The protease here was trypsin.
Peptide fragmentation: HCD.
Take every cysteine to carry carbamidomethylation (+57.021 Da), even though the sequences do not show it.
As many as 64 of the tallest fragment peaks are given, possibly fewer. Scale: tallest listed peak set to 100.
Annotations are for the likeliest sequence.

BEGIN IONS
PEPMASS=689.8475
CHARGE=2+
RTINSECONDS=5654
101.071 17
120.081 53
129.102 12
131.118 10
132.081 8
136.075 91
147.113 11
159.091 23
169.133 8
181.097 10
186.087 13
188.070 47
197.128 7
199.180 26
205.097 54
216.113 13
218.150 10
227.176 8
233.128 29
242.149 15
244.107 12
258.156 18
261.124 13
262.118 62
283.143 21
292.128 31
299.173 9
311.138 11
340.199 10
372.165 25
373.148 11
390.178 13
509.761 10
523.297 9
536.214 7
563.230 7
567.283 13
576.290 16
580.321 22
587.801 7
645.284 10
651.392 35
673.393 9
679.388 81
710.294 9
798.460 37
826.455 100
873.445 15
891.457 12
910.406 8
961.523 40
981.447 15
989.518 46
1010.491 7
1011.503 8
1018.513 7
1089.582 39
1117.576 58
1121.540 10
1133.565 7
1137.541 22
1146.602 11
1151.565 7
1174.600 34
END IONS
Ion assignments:
147.113 → y1
563.230 → y5
710.294 → y6
910.406 → y8
981.447 → y9
1137.541 → y11
242.149 → b2
299.173 → b3
129.102 → y1-18
798.460 → b8-18
101.071 → imm. Q
120.081 → imm. F
Best candidate: LQGVASLFGEDDK
Assignment confidence: 0.80